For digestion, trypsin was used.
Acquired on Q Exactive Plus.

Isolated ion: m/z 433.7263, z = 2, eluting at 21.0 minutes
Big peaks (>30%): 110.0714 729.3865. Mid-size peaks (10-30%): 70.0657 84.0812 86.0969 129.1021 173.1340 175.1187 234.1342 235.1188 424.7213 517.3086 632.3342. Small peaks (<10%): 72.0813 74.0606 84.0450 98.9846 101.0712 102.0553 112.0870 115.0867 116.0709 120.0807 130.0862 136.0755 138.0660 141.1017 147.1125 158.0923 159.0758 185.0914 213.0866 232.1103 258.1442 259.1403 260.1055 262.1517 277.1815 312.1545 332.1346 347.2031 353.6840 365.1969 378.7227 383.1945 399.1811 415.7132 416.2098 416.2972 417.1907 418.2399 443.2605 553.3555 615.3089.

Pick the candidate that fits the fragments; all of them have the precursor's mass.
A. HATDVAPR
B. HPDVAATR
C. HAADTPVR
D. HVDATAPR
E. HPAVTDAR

B (HPDVAATR). Matched b and y ions by option: 3 for A, 8 for B, 3 for C, 3 for D and 5 for E.

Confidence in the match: high
Fragment matches:
110.0714,H immonium
729.3865,y7
175.1187,y1
70.0657,P immonium
517.3086,y5
424.7213,precursor-H2O++
235.1188,b2
632.3342,y6
213.0866,int PD
615.3089,y6-NH3
365.1969,y7++
418.2399,y4
332.1346,b3-H2O
74.0606,T immonium
112.0870,R-NH3 immonium
158.0923,y1-NH3
72.0813,V immonium
185.0914,int PD-CO
312.1545,int PDV
347.2031,y3
259.1403,y2-NH3
383.1945,int PDVA